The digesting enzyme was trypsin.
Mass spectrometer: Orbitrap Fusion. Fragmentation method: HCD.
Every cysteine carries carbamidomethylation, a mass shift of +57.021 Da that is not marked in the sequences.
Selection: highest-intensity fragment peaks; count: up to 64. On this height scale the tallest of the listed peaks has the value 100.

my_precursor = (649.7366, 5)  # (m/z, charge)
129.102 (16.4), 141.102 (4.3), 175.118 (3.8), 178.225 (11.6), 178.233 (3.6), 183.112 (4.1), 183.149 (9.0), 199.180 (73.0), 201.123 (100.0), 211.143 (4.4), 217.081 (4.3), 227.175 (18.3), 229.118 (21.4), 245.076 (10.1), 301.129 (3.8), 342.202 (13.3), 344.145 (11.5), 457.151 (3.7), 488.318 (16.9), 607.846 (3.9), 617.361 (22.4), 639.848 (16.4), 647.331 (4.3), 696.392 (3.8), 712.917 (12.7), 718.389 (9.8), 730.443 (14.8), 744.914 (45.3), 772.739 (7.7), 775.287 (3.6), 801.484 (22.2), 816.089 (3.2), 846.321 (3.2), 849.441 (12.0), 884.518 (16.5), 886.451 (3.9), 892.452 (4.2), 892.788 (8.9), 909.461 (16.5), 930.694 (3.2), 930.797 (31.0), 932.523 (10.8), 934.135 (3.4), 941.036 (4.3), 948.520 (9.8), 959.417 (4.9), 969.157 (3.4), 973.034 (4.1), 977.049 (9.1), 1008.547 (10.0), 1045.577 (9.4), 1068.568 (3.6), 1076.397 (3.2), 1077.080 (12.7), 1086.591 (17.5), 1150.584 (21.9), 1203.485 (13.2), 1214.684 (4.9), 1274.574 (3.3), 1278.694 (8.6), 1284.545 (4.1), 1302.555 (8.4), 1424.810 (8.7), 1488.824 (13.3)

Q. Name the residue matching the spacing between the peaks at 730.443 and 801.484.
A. Observed 71.041, residue mass 71.037, matched to alanine (A).

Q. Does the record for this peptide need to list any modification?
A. Yes. Modification entry: dioxidation on W20.

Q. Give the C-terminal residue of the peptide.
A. Arginine (R)

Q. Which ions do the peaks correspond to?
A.
y1 +R 175.118
y4 +SIL 488.318
y5 +E 617.361
y6 +L 730.443
y7 +A 801.484
y8 +M 932.523
y9 +W[Dioxidation] 1150.584
y10 +K 1278.694
y10^2 639.848
y11^2 +I 696.392
y12 +P 1488.824
y12^2 744.914
y17^2 973.034
y18^2 +A 1008.547
y19^2 +H 1077.080
y19^3 718.389
y20^3 +Y 772.739
y22^3 +TE 849.441
y23^3 +E 892.452
y24^3 +D 930.797
b2 +LL 227.175
b3 +D 342.202
y19-NH3^2 1068.568
a2 199.180
int SI-H2O 183.112
int PI-CO 183.149
int SI 201.123
int PI 211.143
int ES 217.081
int LD 229.118
int DE 245.076
int YH 301.129
int DID 344.145
y23^3 isotope 892.788

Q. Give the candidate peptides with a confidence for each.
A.
* LLDIDETEYHADGGKVPIKW[Dioxidation]MALESILR (90%)

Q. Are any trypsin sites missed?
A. The sequence shows 2: after K15 and K19.

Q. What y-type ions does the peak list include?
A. y1, y4, y5, y6, y7, y8, y9, y10, y11, y12, y17, y18, y19, y20, y22, y23 and y24.